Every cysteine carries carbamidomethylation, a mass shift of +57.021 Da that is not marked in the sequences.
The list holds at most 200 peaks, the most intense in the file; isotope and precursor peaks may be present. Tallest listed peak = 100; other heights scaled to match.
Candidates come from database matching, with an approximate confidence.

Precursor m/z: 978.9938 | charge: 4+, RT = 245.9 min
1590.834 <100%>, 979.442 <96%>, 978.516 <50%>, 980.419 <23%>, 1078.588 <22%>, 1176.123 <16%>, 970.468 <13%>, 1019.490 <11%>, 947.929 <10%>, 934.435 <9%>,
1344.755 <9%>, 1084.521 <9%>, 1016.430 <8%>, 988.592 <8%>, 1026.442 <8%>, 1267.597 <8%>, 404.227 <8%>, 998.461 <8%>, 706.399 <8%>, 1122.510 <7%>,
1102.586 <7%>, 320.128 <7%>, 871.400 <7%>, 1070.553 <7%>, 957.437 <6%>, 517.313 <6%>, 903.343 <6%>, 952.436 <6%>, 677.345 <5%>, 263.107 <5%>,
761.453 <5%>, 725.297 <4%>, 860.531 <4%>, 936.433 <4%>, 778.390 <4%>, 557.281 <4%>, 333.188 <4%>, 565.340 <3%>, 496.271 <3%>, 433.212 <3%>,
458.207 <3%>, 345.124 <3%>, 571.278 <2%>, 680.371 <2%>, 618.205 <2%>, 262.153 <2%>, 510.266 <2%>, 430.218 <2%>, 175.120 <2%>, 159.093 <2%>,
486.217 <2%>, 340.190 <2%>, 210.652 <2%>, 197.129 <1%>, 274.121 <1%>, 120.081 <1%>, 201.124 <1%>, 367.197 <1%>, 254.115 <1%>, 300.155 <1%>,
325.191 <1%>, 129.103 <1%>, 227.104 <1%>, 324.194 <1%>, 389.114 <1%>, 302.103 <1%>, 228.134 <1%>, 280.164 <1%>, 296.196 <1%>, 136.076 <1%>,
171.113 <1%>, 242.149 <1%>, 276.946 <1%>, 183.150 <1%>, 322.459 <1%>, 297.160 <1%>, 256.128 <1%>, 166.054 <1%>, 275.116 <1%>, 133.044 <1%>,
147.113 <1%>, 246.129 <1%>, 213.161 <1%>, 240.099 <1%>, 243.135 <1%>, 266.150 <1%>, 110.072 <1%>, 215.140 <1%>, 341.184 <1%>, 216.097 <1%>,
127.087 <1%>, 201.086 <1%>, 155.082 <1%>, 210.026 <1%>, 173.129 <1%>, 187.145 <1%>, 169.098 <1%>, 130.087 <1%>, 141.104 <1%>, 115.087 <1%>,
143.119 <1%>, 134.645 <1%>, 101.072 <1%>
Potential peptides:
1. RGPANPLPDTIIVMDPKPEIPVVQPEEM(ox)DEGVLGPM(ox), 80%
2. RGPANPLPDTIIVM(ox)DPKPEIPVVQPEEMDEGVLGPM(ox), 10%
Same sequence; the site is what is uncertain.
Identified fragments under the best match:
m/z 166.05: y1
m/z 263.11: y2
m/z 320.13: y3
m/z 433.21: y4
m/z 297.16: b6 2+
m/z 706.40: b7
m/z 510.27: b10 2+
m/z 1344.76: b13
m/z 1590.83: b15
m/z 256.13: y3-CH4SO
m/z 296.20: PVV internal
m/z 341.18: DPK internal
m/z 618.21: PEEM(ox)D internal
m/z 101.07: immonium Q

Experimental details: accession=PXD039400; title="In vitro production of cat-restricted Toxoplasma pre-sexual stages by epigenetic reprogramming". Organisms in this study: Homo sapiens and Toxoplasma gondii RH. Conditions of this sample: strain: RH AP2XII-1 mAID / AP2XI-2 mAID; material: infected human foreskin fibroblast cells; genotype: AP2XII-1 and AP2XI-2 conditional double knockdown (auxin-inducible degron); treatment: indole-3-acetic acid (AP2 depletion); time: 48 h; medium: DMEM with 10% fetal bovine serum. Digestion was done with trypsin. Which instrument? Q Exactive HF.